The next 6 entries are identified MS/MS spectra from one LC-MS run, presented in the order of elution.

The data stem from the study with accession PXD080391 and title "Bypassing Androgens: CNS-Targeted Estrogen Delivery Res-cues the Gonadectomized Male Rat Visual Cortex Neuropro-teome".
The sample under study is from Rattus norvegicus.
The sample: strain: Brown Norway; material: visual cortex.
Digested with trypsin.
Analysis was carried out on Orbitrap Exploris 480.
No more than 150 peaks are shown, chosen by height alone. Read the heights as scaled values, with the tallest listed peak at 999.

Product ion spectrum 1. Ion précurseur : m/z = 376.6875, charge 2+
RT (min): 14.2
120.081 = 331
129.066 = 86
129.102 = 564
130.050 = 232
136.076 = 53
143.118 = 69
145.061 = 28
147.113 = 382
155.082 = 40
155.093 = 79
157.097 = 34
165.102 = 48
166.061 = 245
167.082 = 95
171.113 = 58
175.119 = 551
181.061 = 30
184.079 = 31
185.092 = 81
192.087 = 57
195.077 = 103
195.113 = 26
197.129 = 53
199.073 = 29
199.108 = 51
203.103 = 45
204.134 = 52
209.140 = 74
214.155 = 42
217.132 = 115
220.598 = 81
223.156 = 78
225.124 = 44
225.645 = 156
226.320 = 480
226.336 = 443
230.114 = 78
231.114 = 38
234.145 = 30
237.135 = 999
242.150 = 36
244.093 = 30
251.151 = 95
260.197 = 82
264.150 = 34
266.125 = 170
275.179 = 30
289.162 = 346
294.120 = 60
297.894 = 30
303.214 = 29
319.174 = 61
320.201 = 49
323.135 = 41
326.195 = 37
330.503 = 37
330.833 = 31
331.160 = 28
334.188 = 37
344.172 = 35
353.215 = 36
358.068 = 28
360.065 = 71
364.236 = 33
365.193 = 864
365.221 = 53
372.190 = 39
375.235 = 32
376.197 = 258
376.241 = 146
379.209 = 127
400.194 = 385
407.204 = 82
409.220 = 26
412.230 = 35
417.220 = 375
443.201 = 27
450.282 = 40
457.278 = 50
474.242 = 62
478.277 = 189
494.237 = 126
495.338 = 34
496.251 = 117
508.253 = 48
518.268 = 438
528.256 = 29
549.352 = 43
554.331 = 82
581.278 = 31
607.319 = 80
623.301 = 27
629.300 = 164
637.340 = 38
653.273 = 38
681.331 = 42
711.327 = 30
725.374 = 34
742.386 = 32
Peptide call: AGQSSFR [90%]
Calculated monoisotopic mass: 751.3613 Da | Neutral mass: 751.360 Da
Fragment assignments: 120.081: immonium F, 129.066: b2, 175.119: y1, 409.220: y3, 496.251: y4, 681.331: y6
Likely also present: VHQLETQNR/3 at m/z 375.53, with 237.135: b2, 289.162: y2, 365.193: b3, 417.220: y3, 478.277: b4, 518.268: y4, 607.319: b5

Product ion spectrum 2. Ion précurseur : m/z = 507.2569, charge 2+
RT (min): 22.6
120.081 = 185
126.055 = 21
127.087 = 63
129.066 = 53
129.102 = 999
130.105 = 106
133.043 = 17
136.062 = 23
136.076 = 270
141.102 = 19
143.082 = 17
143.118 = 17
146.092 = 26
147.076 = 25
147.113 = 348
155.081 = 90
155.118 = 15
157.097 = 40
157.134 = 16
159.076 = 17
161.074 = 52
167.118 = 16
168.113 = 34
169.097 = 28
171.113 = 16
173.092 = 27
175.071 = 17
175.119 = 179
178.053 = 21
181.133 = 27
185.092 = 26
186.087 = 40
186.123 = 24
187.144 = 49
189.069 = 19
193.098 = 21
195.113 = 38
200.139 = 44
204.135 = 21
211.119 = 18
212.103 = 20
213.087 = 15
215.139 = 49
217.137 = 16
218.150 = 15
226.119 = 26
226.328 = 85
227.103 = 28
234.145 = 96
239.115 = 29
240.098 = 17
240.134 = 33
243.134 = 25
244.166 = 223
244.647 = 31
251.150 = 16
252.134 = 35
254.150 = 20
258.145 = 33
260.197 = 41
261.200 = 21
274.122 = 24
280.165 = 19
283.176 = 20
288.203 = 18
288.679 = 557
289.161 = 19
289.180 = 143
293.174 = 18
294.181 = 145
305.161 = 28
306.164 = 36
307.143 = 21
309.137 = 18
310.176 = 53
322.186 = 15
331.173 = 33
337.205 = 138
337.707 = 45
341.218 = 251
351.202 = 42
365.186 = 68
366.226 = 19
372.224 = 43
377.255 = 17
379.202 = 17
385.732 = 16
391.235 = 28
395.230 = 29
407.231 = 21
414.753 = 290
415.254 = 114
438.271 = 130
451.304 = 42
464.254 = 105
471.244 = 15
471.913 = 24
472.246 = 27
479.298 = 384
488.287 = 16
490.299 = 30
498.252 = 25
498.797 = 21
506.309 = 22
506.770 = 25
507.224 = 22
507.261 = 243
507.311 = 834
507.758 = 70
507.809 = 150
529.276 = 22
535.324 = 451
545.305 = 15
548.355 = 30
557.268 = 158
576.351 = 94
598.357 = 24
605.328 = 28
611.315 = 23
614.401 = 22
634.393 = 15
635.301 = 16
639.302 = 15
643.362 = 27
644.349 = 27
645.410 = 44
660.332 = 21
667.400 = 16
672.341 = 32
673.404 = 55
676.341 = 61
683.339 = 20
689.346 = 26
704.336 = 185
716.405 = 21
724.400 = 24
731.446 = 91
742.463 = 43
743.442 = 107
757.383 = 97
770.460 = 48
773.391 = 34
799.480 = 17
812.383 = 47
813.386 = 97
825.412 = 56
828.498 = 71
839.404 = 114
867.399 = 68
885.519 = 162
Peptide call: SSRPEFYK [95%]
Calculated monoisotopic mass: 1012.4978 Da | Protein's organism: Rattus norvegicus | Neutral mass: 1012.499 Da
Fragment assignments: 120.081: immonium F, 129.102: y1-H2O, 130.105: y1-H2O iso1, 136.076: immonium Y, 147.076: a2, 147.113: y1, 175.071: b2, 310.176: y2, 331.173: b3, 498.252: precursor-H2O++, 529.276: a5, 557.268: b5, 676.341: a6, 683.339: y5, 704.336: b6, 839.404: a7, 867.399: b7

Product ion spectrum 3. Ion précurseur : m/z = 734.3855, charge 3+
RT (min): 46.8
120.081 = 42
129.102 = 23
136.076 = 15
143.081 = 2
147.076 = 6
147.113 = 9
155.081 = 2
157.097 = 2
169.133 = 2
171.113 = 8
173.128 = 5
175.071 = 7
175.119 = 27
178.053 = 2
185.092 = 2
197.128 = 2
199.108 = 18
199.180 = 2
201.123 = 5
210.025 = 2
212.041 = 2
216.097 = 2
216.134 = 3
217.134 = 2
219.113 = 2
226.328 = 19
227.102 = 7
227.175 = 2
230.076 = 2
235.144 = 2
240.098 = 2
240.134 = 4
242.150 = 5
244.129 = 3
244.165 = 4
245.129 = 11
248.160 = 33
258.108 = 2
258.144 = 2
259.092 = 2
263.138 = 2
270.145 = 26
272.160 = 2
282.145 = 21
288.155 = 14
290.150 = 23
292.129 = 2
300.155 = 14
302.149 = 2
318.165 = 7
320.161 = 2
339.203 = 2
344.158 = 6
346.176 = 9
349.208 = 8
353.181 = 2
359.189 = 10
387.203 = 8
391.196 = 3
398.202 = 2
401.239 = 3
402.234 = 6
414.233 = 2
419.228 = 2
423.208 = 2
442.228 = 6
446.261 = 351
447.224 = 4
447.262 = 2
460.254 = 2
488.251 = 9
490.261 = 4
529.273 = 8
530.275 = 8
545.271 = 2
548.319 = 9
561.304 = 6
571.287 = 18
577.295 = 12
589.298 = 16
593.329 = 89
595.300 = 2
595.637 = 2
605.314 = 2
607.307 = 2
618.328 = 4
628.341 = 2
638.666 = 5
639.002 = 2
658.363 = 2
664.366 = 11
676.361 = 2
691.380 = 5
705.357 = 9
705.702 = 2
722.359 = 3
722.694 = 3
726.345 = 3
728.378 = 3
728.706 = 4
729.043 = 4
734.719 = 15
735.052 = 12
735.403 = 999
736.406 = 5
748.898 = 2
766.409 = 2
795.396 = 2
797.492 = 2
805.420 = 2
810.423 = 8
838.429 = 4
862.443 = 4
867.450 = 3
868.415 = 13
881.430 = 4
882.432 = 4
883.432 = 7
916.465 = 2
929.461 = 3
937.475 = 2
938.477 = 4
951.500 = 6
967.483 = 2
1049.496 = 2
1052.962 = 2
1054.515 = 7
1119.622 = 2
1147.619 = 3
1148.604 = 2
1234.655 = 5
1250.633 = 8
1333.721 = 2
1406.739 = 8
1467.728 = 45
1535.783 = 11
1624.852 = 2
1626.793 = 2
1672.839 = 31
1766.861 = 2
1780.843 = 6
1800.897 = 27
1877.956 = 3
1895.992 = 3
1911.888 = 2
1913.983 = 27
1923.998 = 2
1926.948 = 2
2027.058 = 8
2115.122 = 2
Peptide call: SSILQHERPVSVYQSSIDR [90%]
Calculated monoisotopic mass: 2200.1236 Da | Protein's organism: Rattus norvegicus | Neutral mass: 2200.135 Da
Fragment assignments: 136.076: immonium Y, 147.076: a2, 175.071: b2, 175.119: y1, 270.145: b3-H2O, 288.155: b3, 353.181: y6++, 391.196: internal VYQ, 398.202: b7++, 401.239: b4, 423.208: internal HER, 490.261: y4, 577.295: y5, 638.666: y16+++, 639.002: y16+++ iso1, 658.363: b12-H2O++, 676.361: y17+++, 705.357: y6, 728.378: precursor-H2O+++, 728.706: precursor-H2O+++ iso1, 729.043: precursor-H2O+++ iso2, 748.898: b13++, 795.396: b7, 868.415: y7, 951.500: b8, 967.483: y8, 1054.515: y9, 1119.622: a10, 1147.619: b10, 1234.655: b11, 1250.633: y11, 1333.721: b12, 1406.739: y12, 1535.783: y13, 1624.852: b14, 1672.839: y14, 1800.897: y15, 1913.983: y16

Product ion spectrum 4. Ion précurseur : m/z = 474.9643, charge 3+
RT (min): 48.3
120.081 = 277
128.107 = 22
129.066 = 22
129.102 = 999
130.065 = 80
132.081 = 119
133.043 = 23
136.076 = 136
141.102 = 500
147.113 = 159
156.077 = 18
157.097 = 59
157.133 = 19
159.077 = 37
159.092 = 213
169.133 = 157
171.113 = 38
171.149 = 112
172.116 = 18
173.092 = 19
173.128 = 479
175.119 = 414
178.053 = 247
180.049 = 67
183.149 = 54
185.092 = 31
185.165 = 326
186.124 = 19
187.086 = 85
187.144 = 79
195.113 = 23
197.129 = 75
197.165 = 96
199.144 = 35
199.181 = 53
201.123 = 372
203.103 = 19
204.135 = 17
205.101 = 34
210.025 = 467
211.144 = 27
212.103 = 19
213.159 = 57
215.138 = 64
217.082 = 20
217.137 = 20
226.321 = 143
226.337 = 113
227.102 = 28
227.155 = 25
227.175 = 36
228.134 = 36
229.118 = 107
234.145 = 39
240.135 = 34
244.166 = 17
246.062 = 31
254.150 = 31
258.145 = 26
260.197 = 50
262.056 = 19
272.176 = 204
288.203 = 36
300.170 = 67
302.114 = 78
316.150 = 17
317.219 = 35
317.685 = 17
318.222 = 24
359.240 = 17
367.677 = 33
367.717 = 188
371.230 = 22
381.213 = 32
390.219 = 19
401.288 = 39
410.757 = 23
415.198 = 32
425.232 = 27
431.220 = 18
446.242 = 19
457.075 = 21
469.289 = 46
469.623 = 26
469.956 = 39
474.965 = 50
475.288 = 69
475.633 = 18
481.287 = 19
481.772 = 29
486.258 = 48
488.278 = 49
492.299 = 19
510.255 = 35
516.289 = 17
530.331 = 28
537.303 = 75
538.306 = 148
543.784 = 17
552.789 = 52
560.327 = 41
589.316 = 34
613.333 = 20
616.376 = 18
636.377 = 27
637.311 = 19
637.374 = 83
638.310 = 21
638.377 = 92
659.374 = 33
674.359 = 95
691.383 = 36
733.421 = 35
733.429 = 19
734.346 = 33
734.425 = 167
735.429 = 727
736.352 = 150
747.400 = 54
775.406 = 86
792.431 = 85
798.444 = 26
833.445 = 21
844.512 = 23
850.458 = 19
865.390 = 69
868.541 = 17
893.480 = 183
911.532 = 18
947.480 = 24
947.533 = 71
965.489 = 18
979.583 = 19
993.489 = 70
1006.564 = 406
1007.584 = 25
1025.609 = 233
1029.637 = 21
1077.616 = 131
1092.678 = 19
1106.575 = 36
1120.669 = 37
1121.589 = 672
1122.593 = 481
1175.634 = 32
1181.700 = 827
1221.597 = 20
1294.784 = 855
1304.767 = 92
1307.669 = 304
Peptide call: KLGVPIREELLR [99%]
Calculated monoisotopic mass: 1421.8718 Da | Protein's organism: Rattus norvegicus | Neutral mass: 1421.871 Da
Fragment assignments: 141.102: b3-H2O++, 175.119: y1, 254.150: internal GVP, 288.203: y2, 401.288: y3, 469.289: precursor-NH3+++, 469.623: precursor-NH3+++ iso1, 469.956: precursor-NH3+++ iso2, 474.965: precursor+++, 530.331: y4, 616.376: b11-NH3++, 659.374: y5, 798.444: y6-NH3, 911.532: y7-NH3, 1025.609: y8, 1181.700: y10, 1294.784: y11
Likely also present: LWDLTTGTTTRR/3 at m/z 474.26, with 300.170: b2, 415.198: b3, 691.383: y6, 792.431: y7, 893.480: y8, 1006.564: y9, 1121.589: y10, 1307.669: y11

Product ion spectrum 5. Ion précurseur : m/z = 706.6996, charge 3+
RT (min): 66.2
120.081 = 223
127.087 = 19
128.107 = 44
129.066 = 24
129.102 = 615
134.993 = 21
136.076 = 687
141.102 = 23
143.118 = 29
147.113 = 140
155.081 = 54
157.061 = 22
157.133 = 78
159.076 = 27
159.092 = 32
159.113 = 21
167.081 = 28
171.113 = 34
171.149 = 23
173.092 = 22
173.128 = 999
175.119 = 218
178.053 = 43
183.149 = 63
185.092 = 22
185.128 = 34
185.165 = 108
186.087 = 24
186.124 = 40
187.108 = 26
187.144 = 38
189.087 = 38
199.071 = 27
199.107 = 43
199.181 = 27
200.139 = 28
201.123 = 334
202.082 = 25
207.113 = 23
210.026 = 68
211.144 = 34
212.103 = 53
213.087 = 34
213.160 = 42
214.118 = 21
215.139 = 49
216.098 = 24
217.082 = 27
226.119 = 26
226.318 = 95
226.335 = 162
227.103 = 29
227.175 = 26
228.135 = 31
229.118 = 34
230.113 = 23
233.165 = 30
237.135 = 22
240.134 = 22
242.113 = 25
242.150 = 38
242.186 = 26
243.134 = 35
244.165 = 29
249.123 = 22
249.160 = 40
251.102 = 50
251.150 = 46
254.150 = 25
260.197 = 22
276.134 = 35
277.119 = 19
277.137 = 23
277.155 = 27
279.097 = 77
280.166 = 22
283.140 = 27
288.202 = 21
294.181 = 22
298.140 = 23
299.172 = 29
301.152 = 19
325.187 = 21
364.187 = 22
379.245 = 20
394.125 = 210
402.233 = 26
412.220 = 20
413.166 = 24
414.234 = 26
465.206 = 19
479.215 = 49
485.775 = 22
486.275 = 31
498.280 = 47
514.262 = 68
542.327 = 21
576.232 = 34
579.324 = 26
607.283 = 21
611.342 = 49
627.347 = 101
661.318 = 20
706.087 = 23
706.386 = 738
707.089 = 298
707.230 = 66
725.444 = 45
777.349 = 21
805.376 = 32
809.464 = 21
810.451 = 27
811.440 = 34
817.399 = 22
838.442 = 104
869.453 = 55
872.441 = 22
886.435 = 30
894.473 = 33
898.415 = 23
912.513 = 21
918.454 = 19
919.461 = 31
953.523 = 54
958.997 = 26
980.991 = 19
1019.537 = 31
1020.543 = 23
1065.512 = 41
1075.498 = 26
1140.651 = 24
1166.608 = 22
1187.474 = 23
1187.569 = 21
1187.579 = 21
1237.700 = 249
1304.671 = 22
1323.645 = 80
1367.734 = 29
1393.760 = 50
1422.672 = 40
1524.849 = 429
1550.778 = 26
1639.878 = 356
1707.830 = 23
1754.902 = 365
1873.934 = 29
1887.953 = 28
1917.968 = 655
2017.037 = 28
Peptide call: SIYDDISSPGLGSTPLPSRR [90%]
Calculated monoisotopic mass: 2117.0753 Da | Protein's organism: Rattus norvegicus | Neutral mass: 2117.077 Da
Fragment assignments: 127.087: internal PG-CO, 136.076: immonium Y, 143.118: internal GL-CO, 155.081: internal PG, 167.081: internal SP-H2O, 171.113: internal GL, 173.128: a2, 175.119: y1, 183.149: internal PL-CO, 185.092: internal SP, 189.087: internal ST, 199.107: internal TP, 201.123: b2, 211.144: internal PL, 228.135: internal GLG, 229.118: internal DI, 242.113: internal SPG, 249.160: internal IY-CO, 251.102: internal YD-CO, 277.155: internal IY, 279.097: internal YD, 325.187: internal PGLG, 364.187: b3, 394.125: internal YDD, 412.220: internal PGLGS, 479.215: b4, 485.775: y9++, 498.280: y4-NH3, 576.232: b5-H2O, 725.444: y6, 809.464: y7-NH3, 811.440: y16-H2O++, 953.523: y9-NH3, 1140.651: y11, 1187.569: b12-H2O, 1237.700: y12, 1393.760: y14-H2O, 1524.849: y15, 1639.878: y16, 1754.902: y17, 1917.968: y18

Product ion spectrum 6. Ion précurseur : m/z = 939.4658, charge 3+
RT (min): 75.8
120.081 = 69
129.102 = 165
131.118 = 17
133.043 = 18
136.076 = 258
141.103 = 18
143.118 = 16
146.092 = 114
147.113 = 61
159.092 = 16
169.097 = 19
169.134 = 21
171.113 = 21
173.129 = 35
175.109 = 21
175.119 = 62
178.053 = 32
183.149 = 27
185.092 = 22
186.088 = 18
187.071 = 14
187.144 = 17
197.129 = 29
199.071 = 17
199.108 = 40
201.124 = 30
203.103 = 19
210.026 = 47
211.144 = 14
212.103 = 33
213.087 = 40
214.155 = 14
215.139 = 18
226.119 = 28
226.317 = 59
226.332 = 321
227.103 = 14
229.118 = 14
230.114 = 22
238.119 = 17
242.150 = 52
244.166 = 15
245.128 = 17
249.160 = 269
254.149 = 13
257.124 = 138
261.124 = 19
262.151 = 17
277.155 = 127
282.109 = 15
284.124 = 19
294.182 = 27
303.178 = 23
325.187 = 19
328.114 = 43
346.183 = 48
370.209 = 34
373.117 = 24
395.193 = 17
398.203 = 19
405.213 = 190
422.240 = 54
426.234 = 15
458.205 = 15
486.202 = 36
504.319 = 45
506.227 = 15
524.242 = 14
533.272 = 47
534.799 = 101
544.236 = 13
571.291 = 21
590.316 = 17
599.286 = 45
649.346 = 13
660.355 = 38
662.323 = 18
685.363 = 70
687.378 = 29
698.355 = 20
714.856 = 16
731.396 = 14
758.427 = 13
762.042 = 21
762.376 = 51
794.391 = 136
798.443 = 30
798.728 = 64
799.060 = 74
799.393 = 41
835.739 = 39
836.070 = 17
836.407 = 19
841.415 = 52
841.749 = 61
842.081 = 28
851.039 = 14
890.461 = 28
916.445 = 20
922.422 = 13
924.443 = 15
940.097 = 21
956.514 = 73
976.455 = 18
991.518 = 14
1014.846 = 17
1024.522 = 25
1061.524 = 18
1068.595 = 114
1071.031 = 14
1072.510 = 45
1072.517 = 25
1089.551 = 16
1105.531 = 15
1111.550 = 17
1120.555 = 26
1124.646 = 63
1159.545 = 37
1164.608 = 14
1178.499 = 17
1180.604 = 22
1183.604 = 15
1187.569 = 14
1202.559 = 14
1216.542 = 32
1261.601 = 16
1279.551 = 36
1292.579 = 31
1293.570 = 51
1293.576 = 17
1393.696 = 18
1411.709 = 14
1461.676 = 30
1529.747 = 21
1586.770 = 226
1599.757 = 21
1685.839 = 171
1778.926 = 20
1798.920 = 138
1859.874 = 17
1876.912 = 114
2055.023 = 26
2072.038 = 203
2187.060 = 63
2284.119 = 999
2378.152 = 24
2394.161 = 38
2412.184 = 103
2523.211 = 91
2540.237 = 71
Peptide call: YLQQPDC[+57.0215]LLVGTNMDNRLPLENGR [99%]
Calculated monoisotopic mass: 2815.3745 Da | Protein's organism: Rattus norvegicus | Neutral mass: 2815.376 Da
Fragment assignments: 133.043: immonium C(cam), 136.076: immonium Y, 175.119: y1, 183.149: internal LP-CO, 185.092: internal PD-CO, 211.144: internal LP, 213.087: internal PD, 214.155: internal LQ-CO, 226.119: internal QP, 238.119: y4++, 242.150: internal LQ, 249.160: a2, 257.124: internal QQ, 277.155: b2, 346.183: y3, 370.209: internal LQQ, 373.117: internal PDC[+57.0215], 405.213: b3, 486.202: internal PDC[+57.0215]L, 533.272: b4, 534.799: y9++, 599.286: internal PDC[+57.0215]LL, 685.363: y6, 698.355: internal PDC[+57.0215]LLV, 714.856: y12++, 798.443: y7, 956.514: y17++, 1068.595: y9, 1529.747: y13, 1586.770: y14, 1685.839: y15, 1798.920: y16, 2055.023: y18-NH3, 2072.038: y18, 2187.060: y19, 2284.119: y20, 2394.161: y21-H2O, 2412.184: y21, 2523.211: y22-NH3, 2540.237: y22